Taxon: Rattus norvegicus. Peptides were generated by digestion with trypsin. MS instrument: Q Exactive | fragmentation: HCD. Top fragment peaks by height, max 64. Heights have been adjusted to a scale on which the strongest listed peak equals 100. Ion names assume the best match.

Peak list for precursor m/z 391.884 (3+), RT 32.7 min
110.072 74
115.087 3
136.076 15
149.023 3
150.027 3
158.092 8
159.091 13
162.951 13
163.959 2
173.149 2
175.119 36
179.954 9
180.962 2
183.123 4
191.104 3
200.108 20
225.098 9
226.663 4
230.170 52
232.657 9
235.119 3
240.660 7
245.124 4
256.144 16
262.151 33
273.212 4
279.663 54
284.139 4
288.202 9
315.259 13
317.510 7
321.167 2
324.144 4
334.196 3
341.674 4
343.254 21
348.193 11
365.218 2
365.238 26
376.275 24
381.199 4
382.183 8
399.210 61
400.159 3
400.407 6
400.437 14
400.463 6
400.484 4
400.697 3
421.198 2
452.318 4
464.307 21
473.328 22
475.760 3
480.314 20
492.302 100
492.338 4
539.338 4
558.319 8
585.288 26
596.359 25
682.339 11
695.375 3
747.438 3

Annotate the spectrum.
{"y1 +R": 175.119, "y2 +S": 262.151, "y3 +H": 399.210, "y3^2": 200.108, "y4 +W": 585.288, "y5 +P": 682.339, "y5^2": 341.674, "b2 +(tmt)-YV": 492.302, "y1-NH3": 158.092, "y2-NH3": 245.124, "y3-H2O": 381.199, "y3-NH3": 382.183, "y3-H2O^2": 191.104, "y4-H2O^2": 284.139, "a1": 365.238, "a2": 464.307, "internal HS": 225.098, "internal WH": 324.144, "internal PWH": 421.198, "imm H": 110.072, "imm Y": 136.076, "imm W": 159.091, "intact tag": 230.170}

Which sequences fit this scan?
(tmt)-YVPWHSR
ID confidence: 98%

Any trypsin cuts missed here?
Missed cleavages: none.

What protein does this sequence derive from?
NHL repeat-containing protein 3 (Nhlrc3, A6JV97), residues 389 to 395 (shared; other genes: 1).

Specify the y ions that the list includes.
y1, y2, y3, y4 and y5.

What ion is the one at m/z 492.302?
Assignment for m/z 492.302: b2, i.e. the first 2 residues (YV), charge 1+.